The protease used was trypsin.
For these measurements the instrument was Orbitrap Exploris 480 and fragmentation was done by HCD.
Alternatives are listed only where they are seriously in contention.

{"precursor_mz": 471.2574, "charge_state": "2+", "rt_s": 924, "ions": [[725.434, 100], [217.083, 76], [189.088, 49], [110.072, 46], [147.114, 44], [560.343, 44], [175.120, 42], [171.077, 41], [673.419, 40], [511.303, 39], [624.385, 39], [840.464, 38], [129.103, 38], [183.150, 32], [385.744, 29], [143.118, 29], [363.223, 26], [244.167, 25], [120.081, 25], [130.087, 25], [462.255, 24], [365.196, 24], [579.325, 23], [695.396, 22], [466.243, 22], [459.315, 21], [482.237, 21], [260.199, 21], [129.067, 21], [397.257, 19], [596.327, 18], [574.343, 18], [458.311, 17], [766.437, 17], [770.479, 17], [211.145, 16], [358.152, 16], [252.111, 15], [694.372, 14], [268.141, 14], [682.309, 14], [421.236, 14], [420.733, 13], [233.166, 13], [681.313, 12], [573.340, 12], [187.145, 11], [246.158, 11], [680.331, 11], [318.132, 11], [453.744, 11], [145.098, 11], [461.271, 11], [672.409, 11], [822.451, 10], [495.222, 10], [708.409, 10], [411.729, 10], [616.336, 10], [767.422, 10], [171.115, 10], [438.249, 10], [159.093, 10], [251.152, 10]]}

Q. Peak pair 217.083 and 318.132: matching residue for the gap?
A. Difference 101.049, in line with threonine (T) (residue mass 101.048).

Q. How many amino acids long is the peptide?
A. A total of 8 residues.

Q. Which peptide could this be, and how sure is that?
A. TDTLNHIK
Confidence: 99%

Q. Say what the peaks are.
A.
- 110.072: Imm-H
- 129.103: y1-H2O
- 130.087: y1-NH3
- 147.114: y1
- 189.088: a2
- 217.083: b2
- 251.152: internal HI
- 252.111: internal NH
- 260.199: y2
- 318.132: b3
- 363.223: y6^2
- 365.196: internal LNH
- 397.257: y3
- 411.729: y7-H2O^2
- 420.733: y7^2
- 421.236: y7^2+i
- 462.255: prec-H2O^2
- 466.243: internal TLNH
- 511.303: y4
- 624.385: y5
- 708.409: y6-NH3
- 725.434: y6
- 822.451: y7-H2O
- 840.464: y7

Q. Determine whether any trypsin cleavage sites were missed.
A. Zero.